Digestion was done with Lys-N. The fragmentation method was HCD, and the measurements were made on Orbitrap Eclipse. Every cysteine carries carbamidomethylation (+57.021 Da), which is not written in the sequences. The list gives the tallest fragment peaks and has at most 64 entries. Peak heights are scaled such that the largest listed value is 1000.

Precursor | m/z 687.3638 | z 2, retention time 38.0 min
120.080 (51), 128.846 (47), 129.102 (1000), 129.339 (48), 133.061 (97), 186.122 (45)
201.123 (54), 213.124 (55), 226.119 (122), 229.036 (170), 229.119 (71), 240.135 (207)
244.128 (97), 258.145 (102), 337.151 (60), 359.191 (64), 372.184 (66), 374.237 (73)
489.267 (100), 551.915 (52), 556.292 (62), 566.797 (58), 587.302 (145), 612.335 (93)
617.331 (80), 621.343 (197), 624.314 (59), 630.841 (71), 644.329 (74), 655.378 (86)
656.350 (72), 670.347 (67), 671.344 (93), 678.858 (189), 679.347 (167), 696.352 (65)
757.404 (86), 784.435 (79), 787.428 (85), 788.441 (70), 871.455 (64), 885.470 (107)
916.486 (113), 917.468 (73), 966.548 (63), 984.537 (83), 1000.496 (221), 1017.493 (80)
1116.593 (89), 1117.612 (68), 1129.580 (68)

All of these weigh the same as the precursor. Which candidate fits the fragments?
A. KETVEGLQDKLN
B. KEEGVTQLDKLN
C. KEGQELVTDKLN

Candidate A. b and y ions matched: 15 for A, 9 for B and 9 for C.

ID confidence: 99%
Fragment ions: y1 = 133.061, int TV = 201.123, y2-17 = 229.119, b2-18 = 240.135, int DK = 244.128, b2 = 258.145, b3 = 359.191, y3 = 374.237, y4 = 489.267, b10-17(2+) = 556.292, b5 = 587.302, b11-18(2+) = 612.335, y5 = 617.331, b11(2+) = 621.343, b6 = 644.329, p-17(2+) = 678.858, b7 = 757.404, y7 = 787.428, b8 = 885.470, y8 = 916.486, b9 = 1000.496, y10 = 1116.593